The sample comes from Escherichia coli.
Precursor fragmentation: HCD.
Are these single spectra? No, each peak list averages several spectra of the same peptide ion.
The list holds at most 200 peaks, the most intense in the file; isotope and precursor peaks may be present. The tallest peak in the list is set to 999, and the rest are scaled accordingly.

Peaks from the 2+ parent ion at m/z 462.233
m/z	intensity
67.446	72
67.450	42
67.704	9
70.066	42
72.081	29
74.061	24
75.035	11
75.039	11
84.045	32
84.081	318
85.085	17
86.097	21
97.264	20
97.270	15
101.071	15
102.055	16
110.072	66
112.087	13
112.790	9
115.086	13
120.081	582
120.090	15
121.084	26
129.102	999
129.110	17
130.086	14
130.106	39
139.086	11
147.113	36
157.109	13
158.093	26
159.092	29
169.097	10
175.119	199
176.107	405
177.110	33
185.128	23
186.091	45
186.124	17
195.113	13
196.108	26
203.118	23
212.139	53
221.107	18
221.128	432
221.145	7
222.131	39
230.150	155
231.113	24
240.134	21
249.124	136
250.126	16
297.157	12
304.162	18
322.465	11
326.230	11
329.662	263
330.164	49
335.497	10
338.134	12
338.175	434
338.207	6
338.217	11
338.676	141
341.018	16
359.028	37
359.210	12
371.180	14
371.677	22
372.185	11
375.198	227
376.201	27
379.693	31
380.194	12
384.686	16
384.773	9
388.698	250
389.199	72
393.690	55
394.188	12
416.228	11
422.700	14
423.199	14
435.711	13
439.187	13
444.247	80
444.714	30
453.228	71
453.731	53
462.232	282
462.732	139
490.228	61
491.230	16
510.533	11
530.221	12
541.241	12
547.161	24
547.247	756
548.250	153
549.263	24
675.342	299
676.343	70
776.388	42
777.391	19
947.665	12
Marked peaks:
imm. T: 74.061
imm. E-H2O: 84.045
imm. K-NH3: 84.081
imm. K-NH3 isotope: 85.085
imm. E: 102.055
imm. R-NH3: 112.087
imm. F: 120.081
imm. F isotope: 121.084
imm. R: 129.110
y1-H2O: 157.109
y1-NH3: 158.093
y1: 175.119
KG internal: 186.124
TK-H2O internal: 212.139
a2: 221.128
a2 isotope: 222.131
TK internal: 230.150
b2-H2O: 231.113
b2: 249.124
b2 isotope: 250.126
y2: 304.162
y6-NH3++: 329.662
y6-NH3++ isotope: 330.164
y6++: 338.175
y6++ isotope: 338.676
b3-H2O: 359.210
KGDA internal: 372.185
y3: 375.198
y3 isotope: 376.201
y7-H2O++: 379.693
y7-H2O++ isotope: 380.194
y7++: 388.698
y7++ isotope: 389.199
b4-H2O: 416.228
p-H2O++: 453.228
p-H2O++ isotope: 453.731
p++: 462.232
p++ isotope: 462.732
y4: 490.228
y4 isotope: 491.230
y5-NH3: 530.221
y5: 547.247
y5 isotope: 548.250
b5: 549.263
y6: 675.342
y6 isotope: 676.343
y7: 776.388
y7 isotope: 777.391
Match: FTKGDAER
Confidence: very strong, 99%
Theoretical neutral mass: 922.4508 Da
Intensity explained: 69%
Cleavages seen: 7 of 7